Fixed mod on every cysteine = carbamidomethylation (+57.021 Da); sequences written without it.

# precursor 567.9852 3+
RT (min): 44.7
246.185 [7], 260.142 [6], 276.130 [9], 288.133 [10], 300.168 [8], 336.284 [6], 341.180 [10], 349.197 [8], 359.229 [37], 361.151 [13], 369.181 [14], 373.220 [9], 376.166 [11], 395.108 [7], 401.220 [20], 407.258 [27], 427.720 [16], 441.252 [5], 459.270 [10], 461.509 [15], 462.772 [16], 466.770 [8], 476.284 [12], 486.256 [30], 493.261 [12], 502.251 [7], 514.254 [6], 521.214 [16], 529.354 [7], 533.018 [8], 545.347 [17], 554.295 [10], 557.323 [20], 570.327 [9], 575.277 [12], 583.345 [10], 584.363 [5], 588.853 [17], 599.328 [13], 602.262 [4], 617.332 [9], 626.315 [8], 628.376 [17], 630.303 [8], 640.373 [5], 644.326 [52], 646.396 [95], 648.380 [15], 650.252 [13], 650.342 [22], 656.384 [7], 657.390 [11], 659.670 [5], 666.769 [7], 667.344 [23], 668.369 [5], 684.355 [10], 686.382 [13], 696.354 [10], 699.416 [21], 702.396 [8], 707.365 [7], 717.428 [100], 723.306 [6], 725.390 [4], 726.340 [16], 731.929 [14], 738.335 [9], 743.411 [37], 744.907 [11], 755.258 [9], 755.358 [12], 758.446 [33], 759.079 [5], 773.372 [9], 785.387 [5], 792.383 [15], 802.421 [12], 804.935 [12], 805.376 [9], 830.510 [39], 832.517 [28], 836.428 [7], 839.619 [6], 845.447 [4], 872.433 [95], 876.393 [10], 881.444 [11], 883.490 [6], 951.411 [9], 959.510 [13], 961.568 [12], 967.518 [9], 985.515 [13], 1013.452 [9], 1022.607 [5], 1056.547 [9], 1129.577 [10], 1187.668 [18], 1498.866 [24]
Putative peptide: GESIKEVEIATWLVK (near certain)
Share of listed intensity explained: 43% | Backbone bonds with an ion: 8 of 14 | Precursor neutral mass: 1700.934 Da | Specificity: one end was not made by the enzyme | Residues the ladder does not order: G1-E2, S3-K5, V7-E8, W12-L13, V14-K15
Ions assigned:
m/z 246.185: y2
m/z 545.347: y4
m/z 646.396: y5
m/z 717.428: y6
m/z 830.510: y7
m/z 1187.668: y10
m/z 758.446: y13++
m/z 644.326: b6
m/z 872.433: b8
m/z 985.515: b9
m/z 493.261: b9++
m/z 1056.547: b10
m/z 628.376: y5-H2O
m/z 699.416: y6-H2O
m/z 1498.866: y13-NH3
m/z 369.181: b4-H2O
m/z 626.315: b6-H2O
m/z 725.390: b7-H2O
m/z 427.720: b8-H2O++
m/z 967.518: b9-H2O
m/z 401.220: int(TWL)
m/z 486.256: int(KEVE)

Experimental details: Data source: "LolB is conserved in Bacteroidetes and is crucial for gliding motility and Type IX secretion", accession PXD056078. The sample was obtained from Flavobacterium johnsoniae. Digest: trypsin. These spectra were measured on timsTOF Pro.